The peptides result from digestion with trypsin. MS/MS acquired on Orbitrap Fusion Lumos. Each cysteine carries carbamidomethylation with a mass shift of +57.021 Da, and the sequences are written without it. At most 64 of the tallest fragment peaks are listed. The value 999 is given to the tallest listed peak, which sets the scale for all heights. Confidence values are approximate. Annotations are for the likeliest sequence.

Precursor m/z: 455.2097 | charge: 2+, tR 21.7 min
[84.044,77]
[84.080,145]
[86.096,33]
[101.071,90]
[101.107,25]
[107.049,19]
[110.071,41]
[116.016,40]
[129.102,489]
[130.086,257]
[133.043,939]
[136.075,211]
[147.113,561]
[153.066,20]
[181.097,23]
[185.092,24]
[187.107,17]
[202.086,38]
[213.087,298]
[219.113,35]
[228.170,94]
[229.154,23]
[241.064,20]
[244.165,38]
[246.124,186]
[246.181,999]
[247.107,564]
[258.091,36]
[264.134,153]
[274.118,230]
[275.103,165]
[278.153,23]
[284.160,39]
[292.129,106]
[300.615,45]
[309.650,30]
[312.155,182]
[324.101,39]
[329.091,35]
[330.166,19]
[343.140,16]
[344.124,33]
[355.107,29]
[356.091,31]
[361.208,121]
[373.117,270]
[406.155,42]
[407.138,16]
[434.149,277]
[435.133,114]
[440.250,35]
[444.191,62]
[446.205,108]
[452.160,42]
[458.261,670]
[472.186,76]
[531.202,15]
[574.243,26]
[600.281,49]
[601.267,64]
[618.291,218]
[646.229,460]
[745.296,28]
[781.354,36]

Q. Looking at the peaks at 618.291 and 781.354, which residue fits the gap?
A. The difference is 163.063, which corresponds to tyrosine (Y), residue mass 163.063.

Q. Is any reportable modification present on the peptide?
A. The answer is no.

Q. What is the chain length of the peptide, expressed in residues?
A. A total of 7 residues.

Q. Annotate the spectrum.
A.
ion	m/z
y1+	147.113
y2+	246.181
y3+	361.208
y4+	458.261
y5+	618.291
y5++	309.650
y6+	781.354
b2+	292.129
b3+	452.160
y1-H2O+	129.102
y1-NH3+	130.086
y2-H2O+	228.170
y2-NH3+	229.154
y4-H2O+	440.250
y5-H2O+	600.281
y5-NH3+	601.267
b2-H2O+	274.118
b2-NH3+	275.103
b3-H2O+	434.149
b3-NH3+	435.133
b4-H2O+	531.202
b5-H2O+	646.229
b6-H2O+	745.296
a1+	101.071
a2+	264.134
precursor-H2O++	446.205
PD-CO internal	185.092
PD internal	213.087
CP internal	258.091
PDV internal	312.155
YC internal	324.101
CPD internal	373.117
CPDV internal	472.186
Imm-Q-NH3	84.044
Imm-K-NH3	84.080
Imm-K	101.107
Imm-C(cam)	133.043
Imm-Y	136.075

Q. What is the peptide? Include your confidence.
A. QYCPDVK
Assignment confidence: 99%

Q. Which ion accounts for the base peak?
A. That's y2+ at m/z 246.181, in other words the last 2 residues (VK), charge 1+.